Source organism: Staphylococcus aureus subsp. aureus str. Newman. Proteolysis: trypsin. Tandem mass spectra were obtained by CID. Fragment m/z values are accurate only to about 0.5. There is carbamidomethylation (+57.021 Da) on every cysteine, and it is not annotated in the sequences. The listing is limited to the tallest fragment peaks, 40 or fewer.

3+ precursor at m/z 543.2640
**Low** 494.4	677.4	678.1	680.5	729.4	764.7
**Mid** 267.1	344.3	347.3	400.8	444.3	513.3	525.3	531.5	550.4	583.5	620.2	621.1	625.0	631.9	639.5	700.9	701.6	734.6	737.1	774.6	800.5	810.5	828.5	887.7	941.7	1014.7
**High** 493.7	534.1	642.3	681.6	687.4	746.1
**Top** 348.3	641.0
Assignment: HEIFDSVIHSDYR[Label:13C(6)15N(4)], secure, 99%
PTMs: a heavy SILAC label on R13
Chemical formula: C66[13C]6H104N16[15N]4O23
Bond coverage: 10 of 12
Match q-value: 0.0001
From protein: Ribonuclease R (rnr, A0A0H3KBL1)
Residues the ladder does not order: F4-D5, Y12-R13
Peak labels: b11^2 = 641.0, y2 = 348.3, y11^2 = 681.6, y5 = 687.4, y8^2 = 493.7, y12^2 = 746.1, b5 = 642.3, b8 = 941.7, y10^2 = 625.0, y6 = 800.5, b7 = 828.5, y4 = 550.4, y5^2 = 344.3, y6^2 = 400.8, b7-18 = 810.5, b2 = 267.1, b10^2 = 583.5, b6 = 729.4